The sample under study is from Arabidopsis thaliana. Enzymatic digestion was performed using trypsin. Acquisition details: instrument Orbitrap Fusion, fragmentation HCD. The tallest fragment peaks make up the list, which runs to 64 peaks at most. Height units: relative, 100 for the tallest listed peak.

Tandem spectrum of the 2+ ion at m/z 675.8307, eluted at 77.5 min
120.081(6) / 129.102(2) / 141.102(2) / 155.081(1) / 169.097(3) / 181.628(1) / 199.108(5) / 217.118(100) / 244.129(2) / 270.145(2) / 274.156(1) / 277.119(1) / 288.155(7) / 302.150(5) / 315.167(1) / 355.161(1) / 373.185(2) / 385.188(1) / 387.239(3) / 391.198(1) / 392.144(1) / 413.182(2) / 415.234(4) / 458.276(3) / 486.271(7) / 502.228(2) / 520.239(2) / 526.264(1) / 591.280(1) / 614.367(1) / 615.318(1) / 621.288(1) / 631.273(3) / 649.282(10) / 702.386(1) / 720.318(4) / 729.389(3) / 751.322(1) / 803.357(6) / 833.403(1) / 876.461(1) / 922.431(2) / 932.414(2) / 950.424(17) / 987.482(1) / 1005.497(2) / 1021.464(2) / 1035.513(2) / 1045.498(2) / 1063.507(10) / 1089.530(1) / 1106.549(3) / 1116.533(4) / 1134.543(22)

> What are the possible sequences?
{"KDFEEPGFLAPT": "99%"}

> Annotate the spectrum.
y2 = 217.118, y3 = 288.155, y7 = 702.386, b2 = 244.129, b3 = 391.198, b4 = 520.239, b5 = 649.282, b7 = 803.357, b8 = 950.424, b9 = 1063.507, b10 = 1134.543, y2-H2O = 199.108, y3-H2O = 270.145, y10-H2O = 1089.530, b3-H2O = 373.185, b4-H2O = 502.228, b5-H2O = 631.273, b8-H2O = 932.414, b9-H2O = 1045.498, b10-H2O = 1116.533, a5 = 621.288, a8 = 922.431, a9 = 1035.513, a10 = 1106.549, internal AP-CO = 141.102, internal PG = 155.081, internal AP = 169.097, internal FE = 277.119, internal PGF = 302.150, internal DFE = 392.144, internal PGFL = 415.234, internal PGFLA = 486.271, F immonium = 120.081

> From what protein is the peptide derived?
Profilin-1 (PRF1, Q42449), residues 52 to 63 (other genes whose proteins hold it: 2).

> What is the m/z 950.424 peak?
m/z 950.424 represents b8, namely the first 8 residues (KDFEEPGF), charge 1+.

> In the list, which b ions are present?
b2, b3, b4, b5, b7, b8, b9 and b10.